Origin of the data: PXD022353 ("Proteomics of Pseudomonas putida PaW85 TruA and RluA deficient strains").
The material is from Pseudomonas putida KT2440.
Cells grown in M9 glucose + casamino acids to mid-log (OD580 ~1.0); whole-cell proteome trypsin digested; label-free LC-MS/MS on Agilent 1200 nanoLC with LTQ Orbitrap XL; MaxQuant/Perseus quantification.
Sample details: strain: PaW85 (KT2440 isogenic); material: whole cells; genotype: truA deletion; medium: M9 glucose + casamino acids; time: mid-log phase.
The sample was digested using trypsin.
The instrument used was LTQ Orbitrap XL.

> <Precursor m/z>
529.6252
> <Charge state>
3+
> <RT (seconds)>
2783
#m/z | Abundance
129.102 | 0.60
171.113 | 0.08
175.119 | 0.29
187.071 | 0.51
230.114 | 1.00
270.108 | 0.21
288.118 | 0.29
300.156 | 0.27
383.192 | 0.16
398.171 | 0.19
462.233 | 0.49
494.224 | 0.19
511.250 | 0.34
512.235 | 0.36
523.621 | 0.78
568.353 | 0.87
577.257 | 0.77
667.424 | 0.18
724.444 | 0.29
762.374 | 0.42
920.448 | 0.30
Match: LRVGAAVGTGKDTGER
Conf.: 90%
Elemental formula: C65H115N23O23 | Intensity explained: 64% | Bonds covered: 7 of 15 | Protein: Inosine-5'-monophosphate dehydrogenase (guaB, Q88P22) | Protein positions: 217-232 | Neutral mass: 1585.854 Da | Residues the ladder does not order: L1-A6, G10-K11, T13-E15
Marked peaks: {"171.11": "internal AV", "175.12": "y1", "187.07": "internal GE", "270.11": "internal TGE-H2O", "288.12": "internal TGE", "462.23": "y4", "523.62": "p-H2O(3+)", "568.35": "b6", "577.26": "y5", "667.42": "b7", "724.44": "b8", "762.37": "y7", "920.45": "y9"}